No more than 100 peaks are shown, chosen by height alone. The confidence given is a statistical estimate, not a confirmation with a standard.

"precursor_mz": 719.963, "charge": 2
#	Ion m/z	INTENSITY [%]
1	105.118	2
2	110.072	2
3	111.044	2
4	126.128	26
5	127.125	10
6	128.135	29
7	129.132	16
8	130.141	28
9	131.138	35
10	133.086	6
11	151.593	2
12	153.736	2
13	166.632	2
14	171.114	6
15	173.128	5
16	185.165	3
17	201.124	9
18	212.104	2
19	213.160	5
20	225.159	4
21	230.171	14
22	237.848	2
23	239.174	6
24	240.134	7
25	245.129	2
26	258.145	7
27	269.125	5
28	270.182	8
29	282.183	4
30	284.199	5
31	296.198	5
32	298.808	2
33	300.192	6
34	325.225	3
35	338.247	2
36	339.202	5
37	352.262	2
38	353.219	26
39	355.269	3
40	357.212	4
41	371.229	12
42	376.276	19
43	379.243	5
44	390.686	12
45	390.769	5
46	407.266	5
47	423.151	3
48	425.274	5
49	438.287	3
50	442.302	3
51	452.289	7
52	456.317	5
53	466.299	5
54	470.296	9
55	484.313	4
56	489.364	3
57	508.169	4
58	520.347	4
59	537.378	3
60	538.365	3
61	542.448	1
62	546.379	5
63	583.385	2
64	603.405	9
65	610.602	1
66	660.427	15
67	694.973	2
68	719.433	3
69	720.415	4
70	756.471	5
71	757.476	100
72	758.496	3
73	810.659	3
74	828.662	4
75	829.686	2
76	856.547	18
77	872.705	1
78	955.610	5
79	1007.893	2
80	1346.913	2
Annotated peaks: [(376.276, "y1"), (489.364, "y2"), (546.379, "y3"), (603.405, "y4"), (660.427, "y5"), (757.476, "y6"), (379.243, "y6^2+"), (856.547, "y7"), (955.610, "y8"), (171.114, "b2"), (284.199, "b3"), (371.229, "b4"), (484.313, "b5"), (583.385, "b6"), (353.219, "b4-18"), (466.299, "b5-18"), (456.317, "a5"), (173.128, "internal LS-28"), (185.165, "internal LV-28"), (201.124, "internal LS"), (212.104, "internal PGG"), (213.160, "internal LV"), (240.134, "internal GLS-18"), (258.145, "internal GLS"), (269.125, "internal PGGG"), (282.183, "internal SLV-18"), (296.198, "internal VVP"), (300.192, "internal SLV"), (230.171, "whole tag"), (126.128, "reporter ion"), (127.125, "reporter ion"), (128.135, "reporter ion"), (129.132, "reporter ion"), (130.141, "reporter ion"), (131.138, "reporter ion")]
Assignment: LGLSLVVPGGGIK[TMT6plex]
Chance of being right: 99%
Could also be: none in contention
Modifications: a TMT 6/10/11-plex tag on K13
Explained intensity: 75%
Bonds covered: 11 of 12
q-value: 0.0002
Protein: Gamma-soluble NSF attachment protein (Napg, Q9CWZ7)
Residues: 269-281
Neutral mass: 1437.911 Da
Stretches of unproven order: L1-G2

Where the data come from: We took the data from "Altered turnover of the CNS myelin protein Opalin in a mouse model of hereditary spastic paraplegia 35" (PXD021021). The specimen is from Mus musculus. Conditions of this sample: material: brain myelin; mixed conditions: wild type and FA2H knockout at 6, 13 and 17 months. Cleavage enzyme: trypsin. Spectra from LTQ Orbitrap Velos. The software merged each recognised isotope cluster into one peak at charge 1.